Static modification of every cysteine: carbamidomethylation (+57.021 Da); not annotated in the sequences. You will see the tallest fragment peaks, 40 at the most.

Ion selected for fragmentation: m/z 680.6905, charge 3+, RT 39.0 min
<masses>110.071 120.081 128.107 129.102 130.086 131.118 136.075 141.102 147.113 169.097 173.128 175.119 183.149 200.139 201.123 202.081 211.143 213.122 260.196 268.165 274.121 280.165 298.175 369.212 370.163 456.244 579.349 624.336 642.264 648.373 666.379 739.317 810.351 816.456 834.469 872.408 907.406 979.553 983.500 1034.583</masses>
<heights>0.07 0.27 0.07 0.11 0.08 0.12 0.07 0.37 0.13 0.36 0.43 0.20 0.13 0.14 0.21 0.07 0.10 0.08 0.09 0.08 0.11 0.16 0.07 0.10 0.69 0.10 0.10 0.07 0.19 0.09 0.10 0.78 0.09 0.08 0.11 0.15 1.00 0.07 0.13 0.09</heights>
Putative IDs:
* VTPLPSLASPAVPAPGYCSR (90%)
Mods: only the fixed ones
Molecular formula: C91H146N24O27S
Calculated mass: 2039.0510 Da
Precursor mass error: -0.6 ppm
Share of listed intensity explained: 71%
Protein match: Holliday junction recognition protein (HJURP, Q8NCD3)
Residues: 177-196
Taxon: Homo sapiens
Measured neutral mass: 2039.050 Da
Stretches of unproven order: V1-T2, L4-A11, G16-S19
What each peak is: Imm-Y (136.075) | internal PA-CO (141.102) | internal PA (169.097) | a2 (173.128) | y1 (175.119) | internal PL-CO (183.149) | b2 (201.123) | internal PL (211.143) | internal PAV (268.165) | b3-H2O (280.165) | b3 (298.175) | internal PSLA (369.212) | y6 2+ (370.163) | internal PSLAS (456.244) | internal PLPSLA (579.349) | y5 (642.264) | y6 (739.317) | y7 (810.351) | y8 (907.406) | b11 (1034.583)

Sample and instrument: organism=Homo sapiens. Acquired with HCD fragmentation.